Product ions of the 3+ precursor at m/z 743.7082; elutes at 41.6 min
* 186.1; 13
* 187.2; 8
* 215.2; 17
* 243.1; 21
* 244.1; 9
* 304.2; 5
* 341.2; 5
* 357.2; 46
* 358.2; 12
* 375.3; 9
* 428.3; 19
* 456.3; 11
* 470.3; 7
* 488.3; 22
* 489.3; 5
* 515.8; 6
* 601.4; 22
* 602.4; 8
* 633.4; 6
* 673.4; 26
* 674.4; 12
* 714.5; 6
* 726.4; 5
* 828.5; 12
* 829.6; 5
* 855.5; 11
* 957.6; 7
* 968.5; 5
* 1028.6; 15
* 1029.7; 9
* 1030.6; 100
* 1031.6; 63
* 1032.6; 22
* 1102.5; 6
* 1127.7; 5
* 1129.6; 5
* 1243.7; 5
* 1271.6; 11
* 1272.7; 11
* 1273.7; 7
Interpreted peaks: 215.2 is a2, 243.1 is b2, 304.2 is y2, 357.2 is y3-H2O, 375.3 is y3, 470.3 is y4-H2O, 488.3 is y4, 489.3 is y4 M+1, 601.4 is y5, 602.4 is y5 M+1, 633.4 is b5, 714.5 is y6, 828.5 is y7, 829.6 is y7 M+1, 957.6 is y8, 1028.6 is y9, 1029.7 is y9 M+1, 1102.5 is b9, 1127.7 is y10
Call: IEFENPNEEVAENLILAER
Match probability: 0.99
Modified residues: none | Elemental formula: C97H153N25O35 | Monoisotopic mass: 2228.0961 Da | Error: +3.0 ppm | Bond coverage: 11 of 18 | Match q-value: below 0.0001 | Taxon: Nitrosopumilus maritimus | Residues the ladder does not order: I1-E2, F3-N5, P6-E9, E18-R19

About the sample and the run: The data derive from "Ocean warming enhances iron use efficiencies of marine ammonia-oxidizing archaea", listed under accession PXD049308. The sample was taken from Nitrosopumilus maritimus SCM1. The study asks how growth temperature and iron availability interact to shape iron requirements and iron use efficiency in the marine ammonia-oxidizing archaeon Nitrosopumilus maritimus SCM1. Cultures were grown at 23, 27 and 32 °C under low-iron (250 nM) and high-iron (1.25 µM) conditions, and whole-cell proteomes were compared. Sample conditions: strain: SCM1; material: whole cells; medium: trace metal clean medium with 1 mM ammonia. For digestion, trypsin was used. Instrument used: Orbitrap Fusion. The fragment scans are low resolution (about ±0.5 m/z).